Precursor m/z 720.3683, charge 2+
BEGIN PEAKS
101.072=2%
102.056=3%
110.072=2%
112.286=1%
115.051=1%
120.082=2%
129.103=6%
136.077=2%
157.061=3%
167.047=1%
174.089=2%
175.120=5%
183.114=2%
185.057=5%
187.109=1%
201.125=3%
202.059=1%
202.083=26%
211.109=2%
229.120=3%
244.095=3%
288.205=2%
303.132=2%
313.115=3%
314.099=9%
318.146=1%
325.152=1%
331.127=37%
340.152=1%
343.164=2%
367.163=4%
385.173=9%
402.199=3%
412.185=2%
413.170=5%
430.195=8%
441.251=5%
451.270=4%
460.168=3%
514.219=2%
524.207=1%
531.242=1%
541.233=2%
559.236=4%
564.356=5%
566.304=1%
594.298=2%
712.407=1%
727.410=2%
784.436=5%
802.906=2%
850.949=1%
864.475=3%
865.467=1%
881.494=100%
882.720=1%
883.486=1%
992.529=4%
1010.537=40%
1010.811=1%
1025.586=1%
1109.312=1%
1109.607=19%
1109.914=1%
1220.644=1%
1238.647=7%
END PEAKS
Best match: SNEVEPGYLYIR
Confidence in the match: 0.99
Chemical formula: C65H98N16O21
Precursor error: +8.9 ppm
Explained intensity: 85%
From protein: Peptidase S41 (C3Y92_08040, A0A4V0YQR1)
Measured neutral mass: 1438.722 Da
Annotated peaks: 102.056 [imm. E], 136.077 [imm. Y], 174.089 [a2], 175.120 [y1], 185.057 [b2-NH3], 201.125 [int. EV-CO], 202.083 [b2], 211.109 [int. EV-H2O], 229.120 [int. EV], 244.095 [int. NE], 288.205 [y2], 303.132 [a3], 313.115 [b3-H2O], 314.099 [b3-NH3], 318.146 [int. PGY], 325.152 [int. NEV-H2O], 331.127 [b3], 343.164 [int. NEV], 402.199 [a4], 412.185 [b4-H2O], 413.170 [b4-NH3], 430.195 [b4], 441.251 [y7^2], 451.270 [y3], 531.242 [a5], 541.233 [b5-H2O], 559.236 [b5], 564.356 [y4], 594.298 [int. PGYLY], 784.436 [y6], 864.475 [y7-NH3], 881.494 [y7], 992.529 [y8-H2O], 1010.537 [y8], 1109.607 [y9], 1220.644 [y10-H2O], 1238.647 [y10]

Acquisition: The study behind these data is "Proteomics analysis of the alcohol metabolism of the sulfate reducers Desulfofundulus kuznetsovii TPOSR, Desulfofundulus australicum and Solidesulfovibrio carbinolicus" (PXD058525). Experimental condition: material: cells; genotype: wild type; treatment: electron donor: ethanol; dose: 20 mM; medium: sulfate basal medium with cobalt and vitamin B12; time: mid-exponential phase. For digestion, trypsin was used. Fragmentation: HCD; instrument: Orbitrap Exploris 480.